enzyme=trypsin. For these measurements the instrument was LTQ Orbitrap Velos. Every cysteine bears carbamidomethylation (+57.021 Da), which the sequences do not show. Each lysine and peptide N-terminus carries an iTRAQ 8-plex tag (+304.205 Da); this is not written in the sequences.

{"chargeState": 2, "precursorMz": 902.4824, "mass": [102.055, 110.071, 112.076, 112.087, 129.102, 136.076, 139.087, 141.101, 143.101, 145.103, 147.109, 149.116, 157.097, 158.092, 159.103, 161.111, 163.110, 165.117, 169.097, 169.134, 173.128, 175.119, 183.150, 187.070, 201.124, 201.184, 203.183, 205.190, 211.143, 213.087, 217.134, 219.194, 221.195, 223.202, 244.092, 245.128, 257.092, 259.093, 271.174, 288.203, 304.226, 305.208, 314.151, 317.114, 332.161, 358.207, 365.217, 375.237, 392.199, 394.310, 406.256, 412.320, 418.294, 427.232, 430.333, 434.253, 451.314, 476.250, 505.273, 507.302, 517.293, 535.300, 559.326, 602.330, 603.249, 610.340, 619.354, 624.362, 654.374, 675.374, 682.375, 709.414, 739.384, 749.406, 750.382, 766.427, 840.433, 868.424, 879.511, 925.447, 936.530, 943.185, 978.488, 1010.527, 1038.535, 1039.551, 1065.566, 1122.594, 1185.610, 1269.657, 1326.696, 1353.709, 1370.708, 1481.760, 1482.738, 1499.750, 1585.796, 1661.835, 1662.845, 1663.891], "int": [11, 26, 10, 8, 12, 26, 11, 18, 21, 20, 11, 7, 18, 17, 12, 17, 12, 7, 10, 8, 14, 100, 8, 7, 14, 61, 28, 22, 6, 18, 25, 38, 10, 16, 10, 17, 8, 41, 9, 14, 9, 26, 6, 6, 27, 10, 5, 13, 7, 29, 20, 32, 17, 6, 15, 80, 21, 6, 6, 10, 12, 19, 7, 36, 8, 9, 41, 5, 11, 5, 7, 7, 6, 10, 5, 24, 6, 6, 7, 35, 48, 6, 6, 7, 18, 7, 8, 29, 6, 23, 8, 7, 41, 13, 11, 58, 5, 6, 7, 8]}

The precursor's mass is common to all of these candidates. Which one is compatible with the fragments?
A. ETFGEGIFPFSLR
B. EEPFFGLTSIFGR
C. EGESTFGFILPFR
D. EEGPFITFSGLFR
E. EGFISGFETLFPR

Pick A, ETFGEGIFPFSLR.

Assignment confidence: 0.99
Fragment matches: imm E = 102.055, imm R-NH3 = 112.087, y1-NH3 = 158.092, y1 = 175.119, internal GEG = 244.092, y2-NH3 = 271.174, y2 = 288.203, internal PFS-H2O = 314.151, internal PFS = 332.161, y3-NH3 = 358.207, y3 = 375.237, internal FPF = 392.199, a1 = 406.256, b1 = 434.253, y4-NH3 = 505.273, a2 = 507.302, b2-H2O = 517.293, b2 = 535.300, y5-NH3 = 602.330, y5 = 619.354, a3 = 654.374, b3 = 682.375, b4 = 739.384, y6-NH3 = 749.406, y6 = 766.427, b5 = 868.424, y7 = 879.511, b6 = 925.447, y8 = 936.530, b7 = 1038.535, y9 = 1065.566, y10 = 1122.594, b8 = 1185.610, y11 = 1269.657, y12-NH3 = 1353.709, y12 = 1370.708